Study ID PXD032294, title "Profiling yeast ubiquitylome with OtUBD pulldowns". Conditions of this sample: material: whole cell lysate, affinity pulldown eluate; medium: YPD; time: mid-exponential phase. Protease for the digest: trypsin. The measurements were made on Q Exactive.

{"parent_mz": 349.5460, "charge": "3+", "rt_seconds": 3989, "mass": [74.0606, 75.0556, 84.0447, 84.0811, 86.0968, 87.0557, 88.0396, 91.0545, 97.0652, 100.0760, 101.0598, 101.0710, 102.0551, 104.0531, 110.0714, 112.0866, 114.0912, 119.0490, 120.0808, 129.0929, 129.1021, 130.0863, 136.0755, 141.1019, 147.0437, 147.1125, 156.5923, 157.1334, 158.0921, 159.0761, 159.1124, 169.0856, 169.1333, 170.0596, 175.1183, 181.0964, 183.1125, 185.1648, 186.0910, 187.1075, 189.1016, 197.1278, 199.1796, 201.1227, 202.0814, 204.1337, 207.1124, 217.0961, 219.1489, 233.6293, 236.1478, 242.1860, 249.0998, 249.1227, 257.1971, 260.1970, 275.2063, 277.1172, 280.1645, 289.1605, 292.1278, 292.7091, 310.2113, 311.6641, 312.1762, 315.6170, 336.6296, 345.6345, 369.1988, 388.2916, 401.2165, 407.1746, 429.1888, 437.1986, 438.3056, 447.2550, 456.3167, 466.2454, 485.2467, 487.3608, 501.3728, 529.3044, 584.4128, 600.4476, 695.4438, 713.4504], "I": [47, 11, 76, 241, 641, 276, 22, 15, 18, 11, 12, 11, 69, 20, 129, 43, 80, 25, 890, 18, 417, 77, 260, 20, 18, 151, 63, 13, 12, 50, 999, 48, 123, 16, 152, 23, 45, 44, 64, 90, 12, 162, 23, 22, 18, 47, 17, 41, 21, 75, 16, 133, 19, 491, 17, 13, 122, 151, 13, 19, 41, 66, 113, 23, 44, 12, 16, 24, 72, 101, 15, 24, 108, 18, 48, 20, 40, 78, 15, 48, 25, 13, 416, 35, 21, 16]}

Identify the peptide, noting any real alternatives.
SVFEPVIKK
How sure: 0.99

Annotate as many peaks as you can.
a2 159.11; immonium F 120.08; immonium L/I 86.10; int FE-CO 249.12; y1-H2O 129.10; y5 584.41; immonium K-NH3 84.08; int PV 197.13; y1 147.11; int FE 277.12; int IK 242.19; int PV-CO 169.13; y2 275.21; int PVI 310.21; y3 388.29; b2 187.11; y1-NH3 130.09; immonium E-H2O 84.04; immonium E 102.06; y5++ 292.71; y4 487.36; int PVIK 438.31; y1++ 74.06; y6-H2O 695.44; y2-H2O 257.20; y6 713.45

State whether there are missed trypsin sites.
Missed cleavages: 1; C-terminal to K8.

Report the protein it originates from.
Histone deacetylase RPD3 (RPD3, P32561), residues 249 to 257.

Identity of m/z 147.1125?
The identity of the m/z 147.1125 peak is y1: the last residue (K), charge 1+.